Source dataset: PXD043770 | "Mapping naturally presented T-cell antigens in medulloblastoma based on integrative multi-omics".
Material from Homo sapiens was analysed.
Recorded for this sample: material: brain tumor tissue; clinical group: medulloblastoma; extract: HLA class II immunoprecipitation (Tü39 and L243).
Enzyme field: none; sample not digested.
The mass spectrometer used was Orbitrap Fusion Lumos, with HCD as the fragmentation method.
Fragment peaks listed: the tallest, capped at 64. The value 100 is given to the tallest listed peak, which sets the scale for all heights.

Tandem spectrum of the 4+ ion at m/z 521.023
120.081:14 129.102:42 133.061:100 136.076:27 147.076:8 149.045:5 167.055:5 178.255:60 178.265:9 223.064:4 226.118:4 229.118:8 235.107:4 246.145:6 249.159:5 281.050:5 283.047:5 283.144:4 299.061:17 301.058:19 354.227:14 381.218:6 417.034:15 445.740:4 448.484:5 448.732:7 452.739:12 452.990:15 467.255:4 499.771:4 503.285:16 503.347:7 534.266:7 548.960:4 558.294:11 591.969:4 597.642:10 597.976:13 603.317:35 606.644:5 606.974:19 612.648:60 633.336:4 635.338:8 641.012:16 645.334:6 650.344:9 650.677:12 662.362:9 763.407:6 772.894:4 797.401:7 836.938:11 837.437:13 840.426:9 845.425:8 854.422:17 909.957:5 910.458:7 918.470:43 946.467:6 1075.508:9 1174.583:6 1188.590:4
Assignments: 133.061 (y(1)+ +N) | 246.145 (y(2)+ +I) | 534.266 (b(5)+) | 662.362 (b(6)+ +K) | 381.218 (b(7)++ +V) | 445.740 (b(8)++ +E) | 763.407 (b(13)++) | 836.938 (b(14)++ +F) | 558.294 (b(14)+++) | 918.470 (b(15)++ +Y) | 612.648 (b(15)+++) | 650.344 (b(16)+++ +I) | 229.118 (y(2)-NH3+) | 1174.583 (y(9)-NH3+) | 226.118 (b(2)-NH3+) | 645.334 (b(6)-NH3+) | 909.957 (b(15)-NH3++) | 235.107 (int. AY) | 120.081 (Imm-F) | 136.076 (Imm-Y) | 650.677 (b(16)+++ 13C) | 837.437 (b(14)++ 13C) | 910.458 (b(15)-NH3++ 13C)
Putative peptide: KNGAYKVETKKYDFYIN (high)
Chemical formula: C97H145N23O28
Calculated mass: 2080.0629 Da
Share of listed intensity explained: 45%
Backbone bonds with an ion: 8 of 16
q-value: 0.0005
Neutral mass: 2080.063 Da